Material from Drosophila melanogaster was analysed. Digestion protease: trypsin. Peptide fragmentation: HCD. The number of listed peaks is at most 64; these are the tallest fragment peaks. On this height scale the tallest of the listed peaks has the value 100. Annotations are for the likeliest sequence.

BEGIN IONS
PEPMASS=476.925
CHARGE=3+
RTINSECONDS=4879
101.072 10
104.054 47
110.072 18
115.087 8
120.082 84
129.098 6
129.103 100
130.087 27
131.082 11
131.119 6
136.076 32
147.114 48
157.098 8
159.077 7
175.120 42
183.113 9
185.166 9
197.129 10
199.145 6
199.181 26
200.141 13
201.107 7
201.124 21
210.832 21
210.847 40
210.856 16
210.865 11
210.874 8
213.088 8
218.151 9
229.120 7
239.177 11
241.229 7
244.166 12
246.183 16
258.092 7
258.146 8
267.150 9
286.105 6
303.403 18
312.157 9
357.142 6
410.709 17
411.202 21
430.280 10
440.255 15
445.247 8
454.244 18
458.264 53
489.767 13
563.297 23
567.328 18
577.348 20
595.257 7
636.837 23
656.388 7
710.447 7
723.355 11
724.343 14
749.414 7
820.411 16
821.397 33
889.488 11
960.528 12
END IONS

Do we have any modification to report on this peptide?
No, there is none to report.

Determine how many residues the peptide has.
The peptide is 12 residues long.

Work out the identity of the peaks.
{"175.120": "y1 +R", "656.388": "y5", "454.244": "y7++ +NH", "489.767": "y8++ +A", "563.297": "y9++ +F", "636.837": "y10++ +F", "157.098": "b2 +GV", "889.488": "y7-H2O", "445.247": "y7-H2O++", "129.103": "a2", "110.072": "immonium H", "120.082": "immonium F"}

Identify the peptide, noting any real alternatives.
GVFFANHPDLRR
Estimated probability: 0.99
Lower-ranked matches: n/a

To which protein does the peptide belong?
NADH dehydrogenase [ubiquinone] iron-sulfur protein 3, mitochondrial (ND-30, Q9VZU4), residues 177 to 188.

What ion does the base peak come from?
The peak at m/z 129.103 belongs to a2, i.e. the first 2 residues (GV), charge 1+, minus CO.

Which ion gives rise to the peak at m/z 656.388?
m/z: 656.388 | Ion: y5 | Description: the last 5 residues (PDLRR), charge 1+

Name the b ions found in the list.
b2.